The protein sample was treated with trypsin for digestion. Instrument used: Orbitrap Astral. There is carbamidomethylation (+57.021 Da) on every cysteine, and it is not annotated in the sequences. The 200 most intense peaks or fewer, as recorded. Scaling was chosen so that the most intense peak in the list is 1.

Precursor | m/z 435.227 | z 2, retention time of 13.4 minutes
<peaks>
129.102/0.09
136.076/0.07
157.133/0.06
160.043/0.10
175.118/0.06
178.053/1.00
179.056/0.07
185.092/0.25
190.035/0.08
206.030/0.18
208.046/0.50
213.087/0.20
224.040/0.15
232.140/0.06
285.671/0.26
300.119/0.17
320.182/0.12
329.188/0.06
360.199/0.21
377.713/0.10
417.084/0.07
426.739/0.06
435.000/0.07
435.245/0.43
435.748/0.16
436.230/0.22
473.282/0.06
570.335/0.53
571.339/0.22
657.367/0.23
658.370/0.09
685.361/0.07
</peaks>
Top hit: DPSPLQGR (confidence 0.99)
Mods: none; Intensity explained: 44%; Order taken from the database: none
Peak annotations:
y1: 175.12
y2: 232.14
y3: 360.20
y4: 473.28
y5: 570.34
y5++: 285.67
y6: 657.37
y6++: 329.19
y7++: 377.71
b2: 213.09
b3: 300.12
y6-H2O++: 320.18
a2: 185.09
y5 iso1: 571.34
y6 iso1: 658.37